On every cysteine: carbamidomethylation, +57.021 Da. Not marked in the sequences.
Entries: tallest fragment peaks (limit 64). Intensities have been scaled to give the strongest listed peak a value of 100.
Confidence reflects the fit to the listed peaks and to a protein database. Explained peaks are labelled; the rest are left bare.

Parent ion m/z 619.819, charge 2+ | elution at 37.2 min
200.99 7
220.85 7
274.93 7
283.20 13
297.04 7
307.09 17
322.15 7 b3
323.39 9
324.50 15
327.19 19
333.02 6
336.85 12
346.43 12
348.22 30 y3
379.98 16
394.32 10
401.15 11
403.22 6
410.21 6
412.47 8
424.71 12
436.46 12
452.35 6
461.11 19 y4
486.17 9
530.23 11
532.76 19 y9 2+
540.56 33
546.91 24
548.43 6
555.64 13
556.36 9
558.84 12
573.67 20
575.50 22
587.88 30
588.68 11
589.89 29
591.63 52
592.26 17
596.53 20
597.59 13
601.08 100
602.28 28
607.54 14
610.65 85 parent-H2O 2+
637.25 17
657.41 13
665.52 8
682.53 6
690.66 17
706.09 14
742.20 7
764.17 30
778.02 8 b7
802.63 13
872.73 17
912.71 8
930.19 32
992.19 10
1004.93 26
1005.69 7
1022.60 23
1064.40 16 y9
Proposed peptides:
#1 SSFDDILLNSK	90%
Formula: C54H87N13O20
Calculated mass: 1237.6190 Da
Matched intensity: 16%
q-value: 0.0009
Protein: UPF0291 protein C8U37_12911 (C8U37_12911, A0A2T5I954)
Location: 42-52
Species: Trichococcus patagoniensis
Order not fixed by the main ion series: D4-L7, N9-K11

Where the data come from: The material is from Trichococcus patagoniensis. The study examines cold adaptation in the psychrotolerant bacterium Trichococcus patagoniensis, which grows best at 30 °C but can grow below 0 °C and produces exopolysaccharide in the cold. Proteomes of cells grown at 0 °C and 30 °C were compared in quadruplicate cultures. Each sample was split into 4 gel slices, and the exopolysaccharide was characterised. The sample: strain: DSM 18806T; material: cells; treatment: growth at 30 °C; extract: French press lysate, in-gel tryptic digest; fraction: gel slice d. The peptides come from proteins digested with trypsin. Acquisition: CID on LTQ Orbitrap. Fragment tolerance: 0.5 m/z.